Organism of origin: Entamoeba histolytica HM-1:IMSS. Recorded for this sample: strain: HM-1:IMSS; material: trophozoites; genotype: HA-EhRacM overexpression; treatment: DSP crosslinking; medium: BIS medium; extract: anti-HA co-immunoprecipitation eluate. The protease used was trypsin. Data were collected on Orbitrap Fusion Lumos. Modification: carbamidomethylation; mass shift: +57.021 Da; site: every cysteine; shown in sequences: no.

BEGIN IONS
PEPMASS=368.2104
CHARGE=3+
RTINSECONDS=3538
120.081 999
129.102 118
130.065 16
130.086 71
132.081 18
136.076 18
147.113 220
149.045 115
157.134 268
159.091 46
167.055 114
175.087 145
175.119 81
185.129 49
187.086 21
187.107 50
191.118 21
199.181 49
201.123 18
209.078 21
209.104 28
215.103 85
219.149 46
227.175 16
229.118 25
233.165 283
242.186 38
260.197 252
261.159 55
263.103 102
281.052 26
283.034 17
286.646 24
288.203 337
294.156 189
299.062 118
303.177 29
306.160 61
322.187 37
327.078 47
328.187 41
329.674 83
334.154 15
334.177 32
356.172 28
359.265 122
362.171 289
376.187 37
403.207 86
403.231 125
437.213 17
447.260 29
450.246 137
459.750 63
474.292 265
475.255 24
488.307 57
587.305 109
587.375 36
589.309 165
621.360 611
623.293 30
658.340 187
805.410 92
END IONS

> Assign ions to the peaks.
120.081 F immonium; 157.134 a2; 175.119 y1; 185.129 b2; 294.156 y4++; 303.177 y2; 329.674 y5++; 356.172 internal-FAH; 403.207 y6++; 450.246 y3; 459.750 y7++; 587.305 y4; 658.340 y5; 805.410 y6

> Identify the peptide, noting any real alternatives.
ALLFAHFQR [0.99]

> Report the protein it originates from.
PIWI, putative (EHI_125650, C4LVV2), residues 79 to 87.